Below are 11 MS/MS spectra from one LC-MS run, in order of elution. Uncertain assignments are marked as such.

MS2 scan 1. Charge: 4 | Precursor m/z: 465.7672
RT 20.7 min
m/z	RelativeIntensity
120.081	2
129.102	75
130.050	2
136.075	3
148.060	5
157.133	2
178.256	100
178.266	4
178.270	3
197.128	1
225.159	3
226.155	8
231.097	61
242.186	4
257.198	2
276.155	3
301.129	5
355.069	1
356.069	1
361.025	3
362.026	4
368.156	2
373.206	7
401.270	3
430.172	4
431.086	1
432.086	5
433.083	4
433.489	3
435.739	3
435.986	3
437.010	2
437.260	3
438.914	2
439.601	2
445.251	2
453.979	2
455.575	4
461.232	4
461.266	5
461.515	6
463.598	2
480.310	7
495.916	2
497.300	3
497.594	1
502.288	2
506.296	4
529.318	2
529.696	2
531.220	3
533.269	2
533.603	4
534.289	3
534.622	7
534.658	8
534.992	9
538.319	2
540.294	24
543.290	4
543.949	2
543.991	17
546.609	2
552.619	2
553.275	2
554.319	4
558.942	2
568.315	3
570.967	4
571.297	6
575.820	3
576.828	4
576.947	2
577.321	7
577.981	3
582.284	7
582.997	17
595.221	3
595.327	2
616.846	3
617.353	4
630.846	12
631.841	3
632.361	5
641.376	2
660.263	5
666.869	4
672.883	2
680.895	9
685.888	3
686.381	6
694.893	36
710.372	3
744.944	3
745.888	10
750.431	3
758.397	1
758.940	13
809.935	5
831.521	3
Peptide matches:
#1 LKKAYRKLAKEYHPD - 95%
Bonds covered: 8 of 14 | Protein match: DnaJ homolog subfamily A member 2 (DNAJA2, O60884) | Organism: Homo sapiens
Matched peaks: [(231.097, "y2"), (368.156, "y3"), (531.220, "y4"), (660.263, "y5"), (710.372, "y11^2"), (745.888, "y12^2"), (497.594, "y12^3"), (809.935, "y13^2"), (540.294, "y13^3"), (582.997, "y14^3"), (242.186, "b2"), (543.991, "b13^3"), (225.159, "b2-NH3"), (461.266, "precursor-H2O^4"), (461.515, "precursor-NH3^4"), (430.172, "internal EYH"), (136.075, "Y immonium")]

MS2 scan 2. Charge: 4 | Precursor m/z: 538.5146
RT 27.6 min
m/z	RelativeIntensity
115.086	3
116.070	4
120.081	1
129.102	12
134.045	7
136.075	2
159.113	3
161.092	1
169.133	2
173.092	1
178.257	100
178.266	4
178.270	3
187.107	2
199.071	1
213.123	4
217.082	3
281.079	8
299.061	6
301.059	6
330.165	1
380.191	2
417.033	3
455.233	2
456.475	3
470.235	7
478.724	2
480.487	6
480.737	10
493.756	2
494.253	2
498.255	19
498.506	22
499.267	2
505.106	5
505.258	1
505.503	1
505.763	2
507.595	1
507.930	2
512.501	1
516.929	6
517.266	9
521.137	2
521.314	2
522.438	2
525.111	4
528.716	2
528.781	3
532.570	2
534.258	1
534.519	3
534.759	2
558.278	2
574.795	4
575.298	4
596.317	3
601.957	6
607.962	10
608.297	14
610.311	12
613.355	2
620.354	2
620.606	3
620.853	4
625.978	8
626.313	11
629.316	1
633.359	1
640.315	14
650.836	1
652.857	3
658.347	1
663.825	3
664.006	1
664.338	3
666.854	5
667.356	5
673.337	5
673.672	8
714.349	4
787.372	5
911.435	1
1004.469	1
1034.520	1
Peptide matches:
#1 SPREPGYKAEGKYKDDPVD - 90%
Bonds covered: 8 of 18 | Protein match: Thyroid hormone receptor-associated protein 3 (THRAP3, Q9Y2W1) | Organism: Homo sapiens
Matched peaks: [(134.045, "y1"), (330.165, "y3"), (470.235, "b4"), (787.372, "b7"), (493.756, "b9^2"), (558.278, "b10^2"), (650.836, "b12^2"), (911.435, "b16^2"), (607.962, "b16^3"), (640.315, "b17^3"), (673.337, "b18^3"), (534.258, "precursor-NH3^4"), (136.075, "Y immonium"), (494.253, "b9^2 13C"), (608.297, "b16^3 13C"), (673.672, "b18^3 13C")]

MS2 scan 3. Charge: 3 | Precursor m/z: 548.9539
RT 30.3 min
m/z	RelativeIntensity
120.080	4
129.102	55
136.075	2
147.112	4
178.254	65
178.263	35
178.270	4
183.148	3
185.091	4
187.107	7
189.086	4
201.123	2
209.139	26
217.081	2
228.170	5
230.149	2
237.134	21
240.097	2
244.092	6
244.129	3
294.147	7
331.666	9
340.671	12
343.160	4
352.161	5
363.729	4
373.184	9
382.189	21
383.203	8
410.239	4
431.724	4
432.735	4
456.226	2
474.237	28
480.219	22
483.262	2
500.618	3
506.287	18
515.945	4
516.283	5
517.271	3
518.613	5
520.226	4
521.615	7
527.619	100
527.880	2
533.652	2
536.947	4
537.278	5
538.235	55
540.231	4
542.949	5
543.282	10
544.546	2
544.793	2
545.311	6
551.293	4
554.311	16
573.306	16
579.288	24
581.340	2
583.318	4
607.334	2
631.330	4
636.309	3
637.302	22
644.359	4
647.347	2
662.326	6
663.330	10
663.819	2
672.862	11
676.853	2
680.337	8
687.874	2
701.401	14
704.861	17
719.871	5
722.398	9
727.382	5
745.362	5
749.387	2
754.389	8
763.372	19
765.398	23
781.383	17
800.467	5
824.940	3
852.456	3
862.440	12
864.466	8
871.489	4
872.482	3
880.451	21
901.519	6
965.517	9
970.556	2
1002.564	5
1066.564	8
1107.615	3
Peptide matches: none found

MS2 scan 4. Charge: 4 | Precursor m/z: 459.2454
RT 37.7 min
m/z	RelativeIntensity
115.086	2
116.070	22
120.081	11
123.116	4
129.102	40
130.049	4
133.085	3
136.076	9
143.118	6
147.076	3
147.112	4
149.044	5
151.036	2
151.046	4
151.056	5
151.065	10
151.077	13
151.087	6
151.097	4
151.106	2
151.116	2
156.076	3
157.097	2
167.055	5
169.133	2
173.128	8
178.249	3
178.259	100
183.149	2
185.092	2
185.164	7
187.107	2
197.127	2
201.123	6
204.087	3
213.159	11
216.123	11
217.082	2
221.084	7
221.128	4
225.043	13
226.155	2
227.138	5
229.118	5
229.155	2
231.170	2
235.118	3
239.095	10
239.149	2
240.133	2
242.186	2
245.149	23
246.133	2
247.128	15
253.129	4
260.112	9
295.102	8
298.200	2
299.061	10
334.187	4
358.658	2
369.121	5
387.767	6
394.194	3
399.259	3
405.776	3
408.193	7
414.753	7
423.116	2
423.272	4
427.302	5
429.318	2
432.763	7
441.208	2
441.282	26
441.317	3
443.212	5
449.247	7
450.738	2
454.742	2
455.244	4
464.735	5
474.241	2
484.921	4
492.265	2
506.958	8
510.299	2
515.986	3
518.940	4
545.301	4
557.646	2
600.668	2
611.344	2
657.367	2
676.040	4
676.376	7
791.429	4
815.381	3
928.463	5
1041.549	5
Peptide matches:
#1 DGSHRYVILKSEPVHP - 90%
Bonds covered: 7 of 15 | Protein match: Prolow-density lipoprotein receptor-related protein 1 (LRP1, Q07954) | Organism: Homo sapiens
Matched peaks: [(116.070, "y1"), (253.129, "y2"), (449.247, "y4"), (510.299, "y9^2"), (358.658, "b6^2"), (815.381, "b7"), (408.193, "b7^2"), (928.463, "b8"), (464.735, "b8^2"), (1041.549, "b9"), (791.429, "b14^2"), (235.118, "y2-H2O"), (334.187, "y3-H2O"), (454.742, "precursor-H2O^4"), (136.076, "Y immonium")]

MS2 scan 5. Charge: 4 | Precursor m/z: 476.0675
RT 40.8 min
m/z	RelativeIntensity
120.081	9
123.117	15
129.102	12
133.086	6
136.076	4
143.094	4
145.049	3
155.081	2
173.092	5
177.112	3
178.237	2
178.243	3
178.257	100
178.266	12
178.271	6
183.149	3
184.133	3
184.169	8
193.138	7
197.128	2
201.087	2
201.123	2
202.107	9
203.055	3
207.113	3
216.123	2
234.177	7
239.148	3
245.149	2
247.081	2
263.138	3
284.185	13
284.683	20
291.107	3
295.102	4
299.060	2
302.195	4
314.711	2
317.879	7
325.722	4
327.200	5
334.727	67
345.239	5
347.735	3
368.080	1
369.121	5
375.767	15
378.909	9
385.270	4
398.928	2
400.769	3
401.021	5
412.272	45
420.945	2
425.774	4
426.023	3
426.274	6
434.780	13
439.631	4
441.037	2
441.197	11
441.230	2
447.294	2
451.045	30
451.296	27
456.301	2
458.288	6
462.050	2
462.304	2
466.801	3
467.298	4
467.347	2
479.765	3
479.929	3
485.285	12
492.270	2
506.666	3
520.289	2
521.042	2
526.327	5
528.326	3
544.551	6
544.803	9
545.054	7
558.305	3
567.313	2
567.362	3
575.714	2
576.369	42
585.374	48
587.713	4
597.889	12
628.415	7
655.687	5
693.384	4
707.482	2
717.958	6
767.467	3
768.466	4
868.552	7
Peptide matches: unassigned

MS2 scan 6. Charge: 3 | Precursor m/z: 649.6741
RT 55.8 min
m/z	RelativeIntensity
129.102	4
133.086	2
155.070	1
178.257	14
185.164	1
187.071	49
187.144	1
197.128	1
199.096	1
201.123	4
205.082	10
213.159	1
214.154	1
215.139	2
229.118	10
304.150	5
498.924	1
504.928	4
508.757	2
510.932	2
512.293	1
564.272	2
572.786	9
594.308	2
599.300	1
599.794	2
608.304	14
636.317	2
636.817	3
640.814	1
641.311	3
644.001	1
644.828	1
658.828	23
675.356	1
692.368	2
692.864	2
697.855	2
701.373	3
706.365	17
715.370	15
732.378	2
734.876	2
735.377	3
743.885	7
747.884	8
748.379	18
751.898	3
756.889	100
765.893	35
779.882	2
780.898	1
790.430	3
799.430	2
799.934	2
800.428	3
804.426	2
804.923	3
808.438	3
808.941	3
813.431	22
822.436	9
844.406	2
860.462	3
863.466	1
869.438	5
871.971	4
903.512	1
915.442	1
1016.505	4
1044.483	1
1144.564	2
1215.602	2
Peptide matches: none found

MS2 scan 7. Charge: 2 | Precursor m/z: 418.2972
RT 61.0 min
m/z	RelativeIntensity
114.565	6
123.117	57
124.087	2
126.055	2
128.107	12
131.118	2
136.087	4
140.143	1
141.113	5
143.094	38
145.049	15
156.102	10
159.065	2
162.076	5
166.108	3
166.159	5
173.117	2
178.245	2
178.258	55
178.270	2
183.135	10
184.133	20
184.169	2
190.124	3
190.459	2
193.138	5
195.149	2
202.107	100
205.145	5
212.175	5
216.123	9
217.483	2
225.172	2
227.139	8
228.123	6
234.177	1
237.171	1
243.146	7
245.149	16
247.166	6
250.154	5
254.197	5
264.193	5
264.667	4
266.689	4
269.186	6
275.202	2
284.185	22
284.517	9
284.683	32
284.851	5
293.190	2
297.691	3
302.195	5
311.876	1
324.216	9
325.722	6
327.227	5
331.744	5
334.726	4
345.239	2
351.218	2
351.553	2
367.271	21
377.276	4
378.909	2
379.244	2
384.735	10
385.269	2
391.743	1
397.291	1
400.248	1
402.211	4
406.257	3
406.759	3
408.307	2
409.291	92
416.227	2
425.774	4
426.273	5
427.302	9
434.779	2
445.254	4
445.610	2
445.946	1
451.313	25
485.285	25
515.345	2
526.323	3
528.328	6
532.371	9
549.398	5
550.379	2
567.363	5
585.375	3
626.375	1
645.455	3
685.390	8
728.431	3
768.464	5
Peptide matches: no confident match

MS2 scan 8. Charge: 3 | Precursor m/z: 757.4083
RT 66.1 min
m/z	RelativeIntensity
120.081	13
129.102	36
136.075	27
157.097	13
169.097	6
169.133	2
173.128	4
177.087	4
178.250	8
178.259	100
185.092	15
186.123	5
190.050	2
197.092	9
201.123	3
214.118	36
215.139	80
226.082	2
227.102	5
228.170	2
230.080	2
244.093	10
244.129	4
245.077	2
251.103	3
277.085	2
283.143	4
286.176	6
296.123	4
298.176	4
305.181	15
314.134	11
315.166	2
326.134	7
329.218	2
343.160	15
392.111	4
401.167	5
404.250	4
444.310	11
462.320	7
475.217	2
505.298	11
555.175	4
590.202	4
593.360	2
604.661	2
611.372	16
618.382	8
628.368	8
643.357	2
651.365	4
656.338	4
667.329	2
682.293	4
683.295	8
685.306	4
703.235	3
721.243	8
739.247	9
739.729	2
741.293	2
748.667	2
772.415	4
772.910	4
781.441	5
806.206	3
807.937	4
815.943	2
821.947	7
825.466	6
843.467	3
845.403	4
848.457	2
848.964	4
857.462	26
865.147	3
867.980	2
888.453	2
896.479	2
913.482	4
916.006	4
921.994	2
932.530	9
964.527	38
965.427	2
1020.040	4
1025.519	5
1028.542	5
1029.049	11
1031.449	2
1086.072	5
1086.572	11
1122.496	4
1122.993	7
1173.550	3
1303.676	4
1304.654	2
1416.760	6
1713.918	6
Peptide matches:
#1 VNEPSILEM(+15.99)SRGVKLTDVAPV - 90%
Bonds covered: 7 of 20 | Protein match: Apolipoprotein L1 (APOL1, O14791) | Organism: Homo sapiens
Matched peaks: [(215.139, "y2"), (286.176, "y3"), (815.943, "y15^2"), (916.006, "y17^2"), (964.527, "y18^2"), (643.357, "y18^3"), (1029.049, "y19^2"), (1086.072, "y20^2"), (214.118, "b2"), (343.160, "b3"), (1028.542, "b19^2"), (825.466, "y8-NH3"), (932.530, "y18-CH4SO^2"), (197.092, "b2-NH3"), (326.134, "b3-NH3"), (186.123, "a2"), (315.166, "a3"), (296.123, "internal EPS-H2O"), (298.176, "internal PSI"), (314.134, "internal EPS"), (1086.572, "y20^2 13C")]

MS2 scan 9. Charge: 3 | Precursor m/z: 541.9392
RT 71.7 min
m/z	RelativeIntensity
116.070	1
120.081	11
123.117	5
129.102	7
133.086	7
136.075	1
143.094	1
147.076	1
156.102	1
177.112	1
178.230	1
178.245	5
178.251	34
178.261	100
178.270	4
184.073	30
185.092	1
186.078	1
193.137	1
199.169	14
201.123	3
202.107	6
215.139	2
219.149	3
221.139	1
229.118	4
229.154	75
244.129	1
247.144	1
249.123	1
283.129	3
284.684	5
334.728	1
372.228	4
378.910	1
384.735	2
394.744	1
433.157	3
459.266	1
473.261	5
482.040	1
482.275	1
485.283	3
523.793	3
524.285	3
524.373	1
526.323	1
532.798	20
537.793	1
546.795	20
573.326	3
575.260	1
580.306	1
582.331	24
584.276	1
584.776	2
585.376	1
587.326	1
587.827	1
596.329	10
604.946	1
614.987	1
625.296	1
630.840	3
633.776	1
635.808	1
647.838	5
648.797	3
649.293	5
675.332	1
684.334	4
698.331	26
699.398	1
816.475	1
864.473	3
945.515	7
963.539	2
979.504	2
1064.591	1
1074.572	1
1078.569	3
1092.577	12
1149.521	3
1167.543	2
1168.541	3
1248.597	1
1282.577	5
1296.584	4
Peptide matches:
#1 SGVPENSPPCTVNIPI - 55%
Matched peaks: [(229.154, "y2"), (244.129, "b3"), (584.276, "b6"), (1168.541, "b12"), (1282.577, "b13")]

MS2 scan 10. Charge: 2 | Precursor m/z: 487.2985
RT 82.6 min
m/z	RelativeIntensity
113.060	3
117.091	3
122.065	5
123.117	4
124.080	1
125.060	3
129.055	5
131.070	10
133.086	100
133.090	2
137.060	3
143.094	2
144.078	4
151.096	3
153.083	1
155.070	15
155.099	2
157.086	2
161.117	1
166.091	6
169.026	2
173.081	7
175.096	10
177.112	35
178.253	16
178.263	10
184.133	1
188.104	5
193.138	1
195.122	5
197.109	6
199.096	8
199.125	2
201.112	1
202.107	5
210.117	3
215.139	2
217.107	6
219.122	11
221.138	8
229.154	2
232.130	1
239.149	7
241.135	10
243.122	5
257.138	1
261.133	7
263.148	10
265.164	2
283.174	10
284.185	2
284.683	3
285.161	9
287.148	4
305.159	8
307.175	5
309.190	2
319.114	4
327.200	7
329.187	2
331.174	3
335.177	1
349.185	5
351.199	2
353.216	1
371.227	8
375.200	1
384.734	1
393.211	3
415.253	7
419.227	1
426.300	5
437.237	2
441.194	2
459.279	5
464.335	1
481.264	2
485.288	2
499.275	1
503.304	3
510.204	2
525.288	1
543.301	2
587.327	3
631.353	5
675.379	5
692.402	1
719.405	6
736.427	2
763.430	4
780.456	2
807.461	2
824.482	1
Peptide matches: unidentified

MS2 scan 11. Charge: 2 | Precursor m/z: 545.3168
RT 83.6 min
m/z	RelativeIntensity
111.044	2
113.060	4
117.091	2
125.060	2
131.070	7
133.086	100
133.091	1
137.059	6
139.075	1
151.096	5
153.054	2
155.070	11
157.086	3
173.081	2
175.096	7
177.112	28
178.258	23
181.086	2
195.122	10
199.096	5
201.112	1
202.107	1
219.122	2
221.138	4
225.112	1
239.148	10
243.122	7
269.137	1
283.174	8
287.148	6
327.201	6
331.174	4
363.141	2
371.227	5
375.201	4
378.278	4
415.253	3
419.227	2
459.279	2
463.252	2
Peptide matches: unknown

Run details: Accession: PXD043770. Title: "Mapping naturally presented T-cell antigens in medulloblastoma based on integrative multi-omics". Origin (species): Homo sapiens. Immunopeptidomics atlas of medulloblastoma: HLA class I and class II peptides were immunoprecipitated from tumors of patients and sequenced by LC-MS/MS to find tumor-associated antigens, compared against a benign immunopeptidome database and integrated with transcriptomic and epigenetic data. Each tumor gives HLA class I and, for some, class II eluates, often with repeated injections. Conditions of this sample: material: brain tumor tissue; clinical group: medulloblastoma; extract: HLA class II immunoprecipitation (Tü39 and L243). Data were acquired on peptides that had not been treated with a protease. Spectra from Orbitrap Fusion Lumos, fragmentation method HCD.